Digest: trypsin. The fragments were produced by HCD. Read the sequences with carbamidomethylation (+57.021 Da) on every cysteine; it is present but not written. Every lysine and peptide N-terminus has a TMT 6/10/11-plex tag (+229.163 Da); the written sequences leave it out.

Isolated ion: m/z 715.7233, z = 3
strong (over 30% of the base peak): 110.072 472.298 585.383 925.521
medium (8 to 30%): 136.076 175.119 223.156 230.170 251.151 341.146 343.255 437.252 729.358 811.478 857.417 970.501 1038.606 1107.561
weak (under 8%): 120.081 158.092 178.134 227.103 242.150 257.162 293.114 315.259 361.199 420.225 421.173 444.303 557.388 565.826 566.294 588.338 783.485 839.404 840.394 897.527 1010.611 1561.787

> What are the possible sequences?
IELPENLHIQYEYVR
Reliability: confident

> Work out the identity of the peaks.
[(110.07, "Imm-H"), (136.08, "Imm-Y"), (158.09, "y(1)-NH3"), (175.12, "y(1)"), (223.16, "internal-LH-CO"), (227.10, "internal-PE"), (230.17, "intact tag"), (242.15, "internal-IQ"), (251.15, "internal-LH"), (257.16, "y(2)-NH3"), (293.11, "internal-YE"), (315.26, "a(1)"), (341.15, "internal-PEN"), (343.26, "b(1)"), (420.23, "y(3)-NH3"), (421.17, "internal-QYE"), (437.25, "y(3)"), (444.30, "a(2)"), (472.30, "b(2)"), (557.39, "a(3)"), (566.29, "y(4)"), (585.38, "b(3)"), (588.34, "b(8)++"), (729.36, "y(5)"), (783.49, "a(5)"), (811.48, "b(5)"), (839.40, "y(6)-H2O"), (840.39, "y(6)-NH3"), (857.42, "y(6)"), (897.53, "a(6)"), (925.52, "b(6)"), (970.50, "y(7)"), (1010.61, "a(7)"), (1038.61, "b(7)"), (1107.56, "y(8)")]

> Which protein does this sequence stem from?
Large ribosomal subunit protein mL50 (mRpL50, Q9V3E3), residues 134 to 148.

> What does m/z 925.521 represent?
m/z 925.521: b(6), the first 6 residues (IELPEN), charge 1+.

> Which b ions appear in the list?
b1, b2, b3, b5, b6, b7 and b8.